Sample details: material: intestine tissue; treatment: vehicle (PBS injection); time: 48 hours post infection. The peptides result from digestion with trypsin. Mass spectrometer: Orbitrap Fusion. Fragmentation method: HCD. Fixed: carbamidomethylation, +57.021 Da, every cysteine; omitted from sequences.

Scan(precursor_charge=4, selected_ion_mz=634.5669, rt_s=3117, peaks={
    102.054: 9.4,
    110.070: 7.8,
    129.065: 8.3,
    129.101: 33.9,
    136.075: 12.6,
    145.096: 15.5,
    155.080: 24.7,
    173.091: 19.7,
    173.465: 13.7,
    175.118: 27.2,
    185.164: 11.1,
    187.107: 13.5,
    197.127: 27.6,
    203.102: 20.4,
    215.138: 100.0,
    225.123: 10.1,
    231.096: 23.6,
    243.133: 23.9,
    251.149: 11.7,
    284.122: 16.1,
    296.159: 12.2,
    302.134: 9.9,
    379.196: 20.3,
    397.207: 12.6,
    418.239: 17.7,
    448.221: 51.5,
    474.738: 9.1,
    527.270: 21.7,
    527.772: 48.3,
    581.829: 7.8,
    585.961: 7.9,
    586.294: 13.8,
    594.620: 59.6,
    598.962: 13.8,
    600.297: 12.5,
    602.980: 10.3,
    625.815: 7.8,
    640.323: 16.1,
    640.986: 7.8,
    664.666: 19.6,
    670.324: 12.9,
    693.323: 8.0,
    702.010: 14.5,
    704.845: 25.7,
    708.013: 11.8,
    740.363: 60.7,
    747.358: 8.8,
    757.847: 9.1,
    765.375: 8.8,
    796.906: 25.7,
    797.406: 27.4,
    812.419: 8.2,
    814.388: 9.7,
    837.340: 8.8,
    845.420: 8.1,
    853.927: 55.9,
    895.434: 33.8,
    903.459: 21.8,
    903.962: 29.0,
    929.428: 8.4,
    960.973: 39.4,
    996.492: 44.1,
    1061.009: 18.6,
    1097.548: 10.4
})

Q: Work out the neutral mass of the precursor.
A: 2534.238 Da, which is the difference m/z − 1.00728 multiplied by 4.

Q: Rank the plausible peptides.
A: {"EIATEADVNLAELRDPQHDKDR": "99%"}

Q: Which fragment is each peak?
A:
| m/z | ion |
|---|---|
| 175.118 | y1 |
| 418.239 | y3 |
| 670.324 | y5 |
| 895.434 | y7 |
| 448.221 | y7^2+ |
| 640.323 | y10^2+ |
| 704.845 | y11^2+ |
| 740.363 | y12^2+ |
| 796.906 | y13^2+ |
| 853.927 | y14^2+ |
| 903.459 | y15^2+ |
| 960.973 | y16^2+ |
| 640.986 | y16^3+ |
| 996.492 | y17^2+ |
| 664.666 | y17^3+ |
| 1061.009 | y18^2+ |
| 243.133 | b2 |
| 845.420 | y14-17^2+ |
| 225.123 | b2-18 |
| 296.159 | b3-18 |
| 397.207 | b4-18 |
| 102.054 | a1 |
| 215.138 | a2 |
| 145.096 | internal AT-28 |
| 155.080 | internal AT-18 |
| 173.091 | internal AT |
| 203.102 | internal TE-28 |
| 231.096 | internal TE |
| 284.122 | internal ATE-18 |
| 302.134 | internal ATE |
| 110.070 | Imm-H |
| 797.406 | y13^2+ isotope |
| 903.962 | y15^2+ isotope |

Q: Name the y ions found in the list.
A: y1, y3, y5, y7, y10, y11, y12, y13, y14, y15, y16, y17 and y18.

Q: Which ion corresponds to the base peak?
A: At m/z 215.138: a2, corresponding to the first 2 residues (EI), charge 1+, minus CO.